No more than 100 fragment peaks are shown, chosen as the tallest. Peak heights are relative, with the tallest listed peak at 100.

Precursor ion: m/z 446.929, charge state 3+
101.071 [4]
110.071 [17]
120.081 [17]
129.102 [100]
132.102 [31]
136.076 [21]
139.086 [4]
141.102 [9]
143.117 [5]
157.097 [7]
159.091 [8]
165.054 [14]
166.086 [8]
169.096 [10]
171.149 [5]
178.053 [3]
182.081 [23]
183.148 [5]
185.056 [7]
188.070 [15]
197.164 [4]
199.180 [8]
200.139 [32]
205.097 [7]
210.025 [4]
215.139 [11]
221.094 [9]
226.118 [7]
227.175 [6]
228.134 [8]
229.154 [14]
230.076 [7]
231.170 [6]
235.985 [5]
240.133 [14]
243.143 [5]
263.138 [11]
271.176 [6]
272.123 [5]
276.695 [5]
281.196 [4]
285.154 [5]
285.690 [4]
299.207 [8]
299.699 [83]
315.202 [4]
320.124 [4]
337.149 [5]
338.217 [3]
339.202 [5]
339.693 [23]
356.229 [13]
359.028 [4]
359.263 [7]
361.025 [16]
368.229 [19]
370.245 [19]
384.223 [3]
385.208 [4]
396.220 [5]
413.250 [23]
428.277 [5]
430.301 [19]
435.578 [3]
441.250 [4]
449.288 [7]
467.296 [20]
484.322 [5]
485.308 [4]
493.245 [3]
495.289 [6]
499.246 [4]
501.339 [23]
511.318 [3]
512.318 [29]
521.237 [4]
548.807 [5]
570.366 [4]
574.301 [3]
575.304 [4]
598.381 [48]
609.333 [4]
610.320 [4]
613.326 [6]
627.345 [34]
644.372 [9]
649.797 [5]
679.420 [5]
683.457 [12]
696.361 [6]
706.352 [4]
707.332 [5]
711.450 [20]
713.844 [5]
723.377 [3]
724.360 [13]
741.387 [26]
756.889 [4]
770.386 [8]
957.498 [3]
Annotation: 132.10: y1; 231.17: y2; 359.26: y3; 430.30: y4; 501.34: y5; 299.70: y6^2; 243.14: b2; 356.23: b3; 413.25: b4; 512.32: b5; 627.35: b6; 741.39: b7; 226.12: b2-17; 338.22: b3-18; 339.20: b3-17; 396.22: b4-17; 495.29: b5-17; 609.33: b6-18; 610.32: b6-17; 723.38: b7-18; 724.36: b7-17; 484.32: a5; 441.25: precursor-17^3; 240.13: PAA internal; 271.18: AAK internal; 272.12: GVD internal; 285.15: NIG internal; 299.21: AKV internal; 368.23: PAAK internal; 370.25: AAKV internal; 384.22: NIGV internal; 385.21: IGVD internal; 467.30: PAAKV internal
Proposed sequence: KNIGVDNPAAKVL
Reliability: confident
Mods: none
Intensity explained: 41%
Cleavages seen: 11 of 12
Protein: T-complex protein 1 subunit beta (CCT2, P78371)
Residues: 72-84
Residues the ladder does not order: K1-N2

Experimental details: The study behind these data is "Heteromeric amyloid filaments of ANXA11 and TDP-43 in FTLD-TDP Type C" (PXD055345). The analysed material came from Homo sapiens. Conditions of this sample: material: prefrontal cortex, sarkosyl-insoluble filament extract; clinical group: FTLD-TDP type C; extract: sarkosyl-insoluble, chymotrypsin digest; fraction: 3. The peptides result from digestion with chymotrypsin. Fragmentation by HCD; spectra measured on Q Exactive Plus.